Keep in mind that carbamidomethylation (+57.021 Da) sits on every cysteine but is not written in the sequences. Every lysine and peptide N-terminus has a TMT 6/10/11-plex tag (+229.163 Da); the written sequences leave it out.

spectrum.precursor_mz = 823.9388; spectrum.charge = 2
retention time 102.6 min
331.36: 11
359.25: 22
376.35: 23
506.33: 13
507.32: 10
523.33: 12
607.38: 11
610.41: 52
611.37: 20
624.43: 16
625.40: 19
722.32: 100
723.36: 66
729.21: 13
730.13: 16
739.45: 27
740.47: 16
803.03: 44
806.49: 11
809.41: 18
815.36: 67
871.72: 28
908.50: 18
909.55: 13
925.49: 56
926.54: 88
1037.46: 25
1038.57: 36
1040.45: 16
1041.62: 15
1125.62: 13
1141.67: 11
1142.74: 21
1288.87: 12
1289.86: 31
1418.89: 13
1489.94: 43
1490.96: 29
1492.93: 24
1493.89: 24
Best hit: EFTDSVESFK (prob. 99%)
Modifications: only the fixed ones
Formula: C69[13C]8H117N13[15N]2O24
Calculated mass: 1645.8605 Da
Matched intensity: 49%
Bonds covered: 9 of 9
Source protein: Syntaxin 5 (PAPYR_2339, A0ABQ8USI1)
Neutral mass: 1645.863 Da
Annotation:
331.36: 11 <a1>
359.25: 22 <b1>
376.35: 23 <y1>
506.33: 13 <b2>
507.32: 10 <unknown>
523.33: 12 <y2>
607.38: 11 <b3>
610.41: 52 <y3>
611.37: 20 <y3 M+1>
624.43: 16 <unknown>
625.40: 19 <unknown>
722.32: 100 <b4>
723.36: 66 <unknown>
729.21: 13 <unknown>
730.13: 16 <unknown>
739.45: 27 <y4>
740.47: 16 <y4 M+1>
803.03: 44 <unknown>
806.49: 11 <unknown>
809.41: 18 <b5>
815.36: 67 <precursor-18(2+)>
871.72: 28 <unknown>
908.50: 18 <b6>
909.55: 13 <b6 M+1>
925.49: 56 <y6>
926.54: 88 <unknown>
1037.46: 25 <b7>
1038.57: 36 <unknown>
1040.45: 16 <y7>
1041.62: 15 <unknown>
1125.62: 13 <unknown>
1141.67: 11 <y8>
1142.74: 21 <unknown>
1288.87: 12 <y9>
1289.86: 31 <unknown>
1418.89: 13 <unknown>
1489.94: 43 <unknown>
1490.96: 29 <unknown>
1492.93: 24 <unknown>
1493.89: 24 <unknown>

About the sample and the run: Sample origin: Paratrimastix pyriformis. Experimental condition: material: cells; tmt channels: differential centrifugation subcellular fractions (LOPIT). Protease for the digest: trypsin. Spectra were recorded on Orbitrap Fusion using CID fragmentation. Fragment m/z values are accurate only to about 0.5.